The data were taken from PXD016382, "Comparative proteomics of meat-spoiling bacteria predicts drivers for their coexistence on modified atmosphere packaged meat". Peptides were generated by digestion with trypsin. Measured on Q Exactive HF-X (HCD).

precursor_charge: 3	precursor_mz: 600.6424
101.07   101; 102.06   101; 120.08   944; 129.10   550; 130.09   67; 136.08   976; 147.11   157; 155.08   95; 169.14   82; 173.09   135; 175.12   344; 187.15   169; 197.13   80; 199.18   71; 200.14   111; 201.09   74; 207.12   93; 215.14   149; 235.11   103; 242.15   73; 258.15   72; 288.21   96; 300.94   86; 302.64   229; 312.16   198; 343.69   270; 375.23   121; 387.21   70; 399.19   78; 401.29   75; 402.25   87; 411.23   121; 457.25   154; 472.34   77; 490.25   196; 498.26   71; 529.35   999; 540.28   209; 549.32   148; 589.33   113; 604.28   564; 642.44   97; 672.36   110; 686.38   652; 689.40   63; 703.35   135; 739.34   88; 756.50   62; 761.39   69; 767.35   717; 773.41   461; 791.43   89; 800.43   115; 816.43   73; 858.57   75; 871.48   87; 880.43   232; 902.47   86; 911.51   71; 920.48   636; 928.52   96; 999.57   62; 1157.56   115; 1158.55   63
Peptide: KNDVM(ox)YLFSPVDVEK
Assignment confidence: 0.99
Elemental formula: C81H126N18O26S | Calculated monoisotopic mass: 1798.8811 Da | Mass error: +13.4 ppm | Share of listed intensity explained: 67% | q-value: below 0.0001 | Precursor neutral mass: 1798.905 Da | Residues whose order the peaks leave open: K1-V4, V13-E14
Peaks accounted for: {"102.06": "imm. E", "120.08": "imm. F", "129.10": "y1-H2O", "130.09": "y1-NH3", "136.08": "imm. Y", "147.11": "y1", "169.14": "internal-PV-CO", "197.13": "internal-PV", "207.12": "internal-FS-CO", "235.11": "internal-FS", "258.15": "y2-H2O", "302.64": "b5²⁺", "312.16": "internal-PVD", "343.69": "y6²⁺", "375.23": "y3", "387.21": "y7²⁺", "399.19": "internal-SPVD", "411.23": "internal-PVDV", "457.25": "b4", "490.25": "y4", "540.28": "b5-CH4SO", "589.33": "y5", "604.28": "b5", "686.38": "y6", "703.35": "b6-CH4SO", "767.35": "b6", "773.41": "y7", "816.43": "b7-CH4SO", "880.43": "b7", "902.47": "y8-H2O", "920.48": "y8"}